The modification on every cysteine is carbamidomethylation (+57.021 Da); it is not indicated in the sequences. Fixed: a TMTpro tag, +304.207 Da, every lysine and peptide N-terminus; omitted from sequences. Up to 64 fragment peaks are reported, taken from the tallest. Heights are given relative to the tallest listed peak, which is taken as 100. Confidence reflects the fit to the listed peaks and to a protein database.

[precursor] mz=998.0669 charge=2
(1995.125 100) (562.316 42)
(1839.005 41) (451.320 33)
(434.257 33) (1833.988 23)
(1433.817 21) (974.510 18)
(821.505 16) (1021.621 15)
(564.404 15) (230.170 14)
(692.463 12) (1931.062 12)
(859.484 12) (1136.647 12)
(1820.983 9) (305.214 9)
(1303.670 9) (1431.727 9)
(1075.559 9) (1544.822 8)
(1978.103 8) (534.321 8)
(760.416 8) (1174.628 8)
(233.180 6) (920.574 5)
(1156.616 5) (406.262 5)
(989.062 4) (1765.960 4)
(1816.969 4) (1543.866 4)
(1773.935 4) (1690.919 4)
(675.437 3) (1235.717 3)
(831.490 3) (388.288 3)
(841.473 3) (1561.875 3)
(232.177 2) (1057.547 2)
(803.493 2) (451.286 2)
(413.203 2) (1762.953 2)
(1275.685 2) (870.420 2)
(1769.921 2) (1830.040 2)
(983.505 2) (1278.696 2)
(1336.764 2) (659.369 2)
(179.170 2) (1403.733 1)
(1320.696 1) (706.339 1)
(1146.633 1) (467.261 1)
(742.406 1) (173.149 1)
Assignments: tag ion (305.21), a1 (406.26), internal PTVD (413.20), b1 (434.26), y1 (451.32), a2 (534.32), b2 (562.32), y2 (564.40), b3 (659.37), y3-NH3 (675.44), y3 (692.46), b4-H2O (742.41), b4 (760.42), y4-H2O (803.49), y4 (821.51), a5 (831.49), b5-H2O (841.47), b5 (859.48), y5 (920.57), b6 (974.51), parent-H2O 2+ (989.06), y6 (1021.62), b7-H2O (1057.55), b7 (1075.56), y7 (1136.65), a8 (1146.63), b8-H2O (1156.62), b8 (1174.63), y8 (1235.72), b9 (1303.67), y9 (1336.76), a10 (1403.73), b10 (1431.73), y10 (1433.82), y11-H2O (1543.87), b11 (1544.82), y11 (1561.88), parent (1995.13)
Call: EQPTVDTVEQLK (99%)
Modifications: only the fixed ones
Monoisotopic mass: 1994.1181 Da
Error: +0.6 ppm
Intensity explained: 74%
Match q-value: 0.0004
Species: Python bivittatus
Neutral mass: 1994.119 Da

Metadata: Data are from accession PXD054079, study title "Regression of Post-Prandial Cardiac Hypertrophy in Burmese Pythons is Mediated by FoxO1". Source species: Python bivittatus. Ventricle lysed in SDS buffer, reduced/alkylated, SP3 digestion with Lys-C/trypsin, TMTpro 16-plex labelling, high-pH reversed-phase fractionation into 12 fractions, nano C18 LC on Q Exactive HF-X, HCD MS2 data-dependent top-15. Sample conditions: material: heart ventricle tissue; mixed: pooled feeding timepoints (TMT multiplex). Peptides were produced with trypsin as the protease. Note that the instrument was Q Exactive HF-X. Note that fragments of known charge are reported as if singly charged.